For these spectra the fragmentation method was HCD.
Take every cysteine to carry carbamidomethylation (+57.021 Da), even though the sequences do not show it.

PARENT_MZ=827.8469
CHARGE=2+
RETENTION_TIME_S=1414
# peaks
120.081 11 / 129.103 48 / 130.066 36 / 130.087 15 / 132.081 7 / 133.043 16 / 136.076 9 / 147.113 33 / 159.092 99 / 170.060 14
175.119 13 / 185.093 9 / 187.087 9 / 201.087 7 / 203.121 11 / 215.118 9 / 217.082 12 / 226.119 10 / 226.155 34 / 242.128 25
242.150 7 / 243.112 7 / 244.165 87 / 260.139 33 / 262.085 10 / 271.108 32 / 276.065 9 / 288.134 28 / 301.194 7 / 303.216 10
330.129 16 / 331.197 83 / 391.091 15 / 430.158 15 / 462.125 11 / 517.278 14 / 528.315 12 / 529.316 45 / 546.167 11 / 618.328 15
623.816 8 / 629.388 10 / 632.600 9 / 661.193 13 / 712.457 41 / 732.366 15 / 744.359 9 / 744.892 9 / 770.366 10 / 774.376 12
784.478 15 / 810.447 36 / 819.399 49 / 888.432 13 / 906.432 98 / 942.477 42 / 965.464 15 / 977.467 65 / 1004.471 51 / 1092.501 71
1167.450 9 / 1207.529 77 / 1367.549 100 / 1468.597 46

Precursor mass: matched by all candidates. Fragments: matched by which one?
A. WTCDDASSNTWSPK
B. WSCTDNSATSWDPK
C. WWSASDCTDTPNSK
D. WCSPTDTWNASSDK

Pick A, WTCDDASSNTWSPK.

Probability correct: 0.99
Peak annotations: y12 (1367.549); imm. W (159.092); y8 (906.432); y2 (244.165); y3 (331.197); y11 (1207.529); y10 (1092.501); y9 (977.467); y7 (819.399); y1-H2O (129.103); y13 (1468.597); y2-H2O (226.155); a2 (260.139); y1 (147.113); b2 (288.134); imm. C(cam) (133.043); internal CDD (391.091); y1-NH3 (130.087); y6 (732.366); y5 (618.328); b3-H2O (430.158); y4 (517.278); internal CDDA (462.125); internal TC (262.085); internal CD (276.065); internal SP (185.093)